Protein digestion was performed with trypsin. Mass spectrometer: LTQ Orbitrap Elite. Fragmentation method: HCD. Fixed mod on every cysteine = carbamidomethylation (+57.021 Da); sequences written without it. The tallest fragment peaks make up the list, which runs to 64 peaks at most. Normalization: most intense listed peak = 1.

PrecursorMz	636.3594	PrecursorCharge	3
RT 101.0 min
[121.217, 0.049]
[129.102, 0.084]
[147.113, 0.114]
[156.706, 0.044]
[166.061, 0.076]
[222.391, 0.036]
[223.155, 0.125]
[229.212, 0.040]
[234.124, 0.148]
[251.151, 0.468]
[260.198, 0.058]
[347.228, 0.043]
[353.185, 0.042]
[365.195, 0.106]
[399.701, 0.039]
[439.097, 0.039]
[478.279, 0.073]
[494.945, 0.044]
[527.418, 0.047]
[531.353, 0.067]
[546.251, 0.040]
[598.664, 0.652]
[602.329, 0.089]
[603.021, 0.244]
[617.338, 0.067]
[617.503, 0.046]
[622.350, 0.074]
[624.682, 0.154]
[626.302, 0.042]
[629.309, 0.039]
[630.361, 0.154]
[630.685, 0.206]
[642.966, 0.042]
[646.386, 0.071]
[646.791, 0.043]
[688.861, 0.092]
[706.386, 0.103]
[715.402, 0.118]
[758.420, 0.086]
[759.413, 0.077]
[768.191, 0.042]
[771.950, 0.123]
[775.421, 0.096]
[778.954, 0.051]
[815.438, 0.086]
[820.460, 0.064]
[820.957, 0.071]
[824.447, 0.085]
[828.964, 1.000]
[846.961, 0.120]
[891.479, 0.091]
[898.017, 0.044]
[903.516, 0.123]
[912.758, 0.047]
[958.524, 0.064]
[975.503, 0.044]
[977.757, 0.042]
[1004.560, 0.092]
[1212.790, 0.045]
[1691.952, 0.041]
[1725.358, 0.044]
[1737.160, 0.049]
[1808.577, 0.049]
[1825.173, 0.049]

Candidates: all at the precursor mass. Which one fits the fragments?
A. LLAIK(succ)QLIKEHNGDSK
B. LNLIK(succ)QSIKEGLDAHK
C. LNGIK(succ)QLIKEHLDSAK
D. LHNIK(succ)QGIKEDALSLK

The answer is D. Per candidate, the matched b and y ions number 1 for A, 1 for B, 1 for C and 18 for D.

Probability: 99%
Labelled peaks:
129.102	y(1)-H2O+
147.113	y(1)+
223.155	a(2)+
251.151	b(2)+
260.198	y(2)+
347.228	y(3)+
365.195	b(3)+
478.279	b(4)+
531.353	y(5)+
598.664	y(15)+++
622.350	b(10)-H2O++
630.361	prec-H2O+++
630.685	prec-NH3+++
646.386	y(6)+
688.861	b(11)++
706.386	b(5)+
715.402	y(12)++
771.950	y(13)++
775.421	y(7)+
815.438	b(14)-H2O++
820.460	y(14)-NH3++
820.957	y(14)-NH3++ isotope
824.447	b(14)++
828.964	y(14)++
891.479	b(7)+
903.516	y(8)+
1004.560	b(8)+